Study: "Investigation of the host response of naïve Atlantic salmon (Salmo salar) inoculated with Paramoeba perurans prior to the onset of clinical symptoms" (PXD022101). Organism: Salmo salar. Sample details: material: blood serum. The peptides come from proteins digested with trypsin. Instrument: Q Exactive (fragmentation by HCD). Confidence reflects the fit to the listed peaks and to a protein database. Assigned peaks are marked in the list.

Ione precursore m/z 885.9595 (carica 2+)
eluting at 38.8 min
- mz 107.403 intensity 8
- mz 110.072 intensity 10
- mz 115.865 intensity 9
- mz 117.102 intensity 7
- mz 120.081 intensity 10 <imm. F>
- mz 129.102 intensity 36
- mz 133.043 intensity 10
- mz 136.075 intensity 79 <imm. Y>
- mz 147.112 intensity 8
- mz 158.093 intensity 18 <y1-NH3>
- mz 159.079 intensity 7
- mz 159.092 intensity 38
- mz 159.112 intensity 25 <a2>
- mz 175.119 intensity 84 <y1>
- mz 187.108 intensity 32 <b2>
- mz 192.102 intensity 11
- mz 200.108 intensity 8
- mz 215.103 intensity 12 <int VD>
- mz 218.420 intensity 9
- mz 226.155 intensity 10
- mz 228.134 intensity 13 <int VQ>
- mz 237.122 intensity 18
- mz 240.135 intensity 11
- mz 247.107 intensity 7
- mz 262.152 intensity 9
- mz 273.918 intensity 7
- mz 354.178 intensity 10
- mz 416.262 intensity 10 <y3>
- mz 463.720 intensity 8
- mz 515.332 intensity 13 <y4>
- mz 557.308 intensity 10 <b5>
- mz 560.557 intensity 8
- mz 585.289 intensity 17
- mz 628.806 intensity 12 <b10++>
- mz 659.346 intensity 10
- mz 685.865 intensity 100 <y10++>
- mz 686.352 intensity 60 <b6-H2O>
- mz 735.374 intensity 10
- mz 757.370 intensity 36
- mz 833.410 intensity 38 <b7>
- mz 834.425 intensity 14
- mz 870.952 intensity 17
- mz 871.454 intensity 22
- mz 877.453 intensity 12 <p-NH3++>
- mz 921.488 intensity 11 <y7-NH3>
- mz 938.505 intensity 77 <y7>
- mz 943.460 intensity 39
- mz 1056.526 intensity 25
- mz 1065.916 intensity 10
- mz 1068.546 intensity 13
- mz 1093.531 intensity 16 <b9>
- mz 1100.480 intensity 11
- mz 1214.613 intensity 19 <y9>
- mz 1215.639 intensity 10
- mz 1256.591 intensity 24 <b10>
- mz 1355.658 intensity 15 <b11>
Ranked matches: {"SVVDRFEPYYVQIR": "99%"}
Chemical formula: C82H123N21O23
Calculated monoisotopic mass: 1769.9101 Da
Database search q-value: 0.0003
Protein: Apolipoprotein Ea (apoea, A0A1S3M355)
Species: Salmo salar
Stretches of unproven order: S1-V2, V3-D4, F6-E7, P8-Y9, Q12-I13